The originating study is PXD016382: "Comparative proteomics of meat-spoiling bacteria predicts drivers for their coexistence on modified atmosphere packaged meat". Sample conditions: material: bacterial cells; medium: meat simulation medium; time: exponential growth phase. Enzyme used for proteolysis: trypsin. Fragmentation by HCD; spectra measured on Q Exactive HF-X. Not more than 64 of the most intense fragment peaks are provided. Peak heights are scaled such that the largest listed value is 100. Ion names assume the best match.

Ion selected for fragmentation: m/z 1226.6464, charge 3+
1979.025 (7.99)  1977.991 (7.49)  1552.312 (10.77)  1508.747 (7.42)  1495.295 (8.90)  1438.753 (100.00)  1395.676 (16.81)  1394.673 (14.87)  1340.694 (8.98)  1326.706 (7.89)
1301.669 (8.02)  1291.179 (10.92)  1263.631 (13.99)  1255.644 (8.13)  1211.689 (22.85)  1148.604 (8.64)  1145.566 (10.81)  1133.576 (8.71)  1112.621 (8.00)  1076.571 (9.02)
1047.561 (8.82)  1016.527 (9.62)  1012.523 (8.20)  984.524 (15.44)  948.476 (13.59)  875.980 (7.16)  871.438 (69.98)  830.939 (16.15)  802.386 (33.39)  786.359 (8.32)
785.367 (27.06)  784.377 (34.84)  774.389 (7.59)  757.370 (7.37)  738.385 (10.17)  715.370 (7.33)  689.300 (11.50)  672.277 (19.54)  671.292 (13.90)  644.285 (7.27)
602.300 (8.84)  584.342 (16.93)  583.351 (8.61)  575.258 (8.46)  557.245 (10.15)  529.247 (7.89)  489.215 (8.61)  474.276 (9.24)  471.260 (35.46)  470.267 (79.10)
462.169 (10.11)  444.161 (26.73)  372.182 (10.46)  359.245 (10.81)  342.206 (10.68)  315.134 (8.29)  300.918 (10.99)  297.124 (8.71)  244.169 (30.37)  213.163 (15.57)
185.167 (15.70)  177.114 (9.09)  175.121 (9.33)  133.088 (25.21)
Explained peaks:
175.121: y1 +R
359.245: y3 +AI
474.276: y4 +D
774.389: y7 +AND
871.438: y8 +P
984.524: y9 +I
1112.621: y10 +K
1211.689: y11 +V
1326.706: y12 +D
875.980: y16²⁺
1133.576: y21²⁺
1255.644: y23²⁺ +MI
1291.179: y24²⁺ +A
1340.694: y25²⁺ +V
1438.753: y27²⁺ +PV
1495.295: y28²⁺ +I
1552.312: y29²⁺ +N
315.134: b3 +EAN
462.169: b4 +M(+15.99)
575.258: b5 +L
689.300: b6 +N
802.386: b7 +I
1016.527: y19-H2O²⁺
297.124: b3-H2O
444.161: b4-H2O
557.245: b5-H2O
671.292: b6-H2O
672.277: b6-NH3
738.385: b7-CH4SO
784.377: b7-H2O
785.367: b7-NH3
489.215: internal NM(+15.99)LN
Match: EANM(+15.99)LNIPVVAMIDTNANPEVVDVKIPANDDAIR
How sure: 90%
Bonds covered: 19 of 33
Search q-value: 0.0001
Precursor neutral mass: 3676.917 Da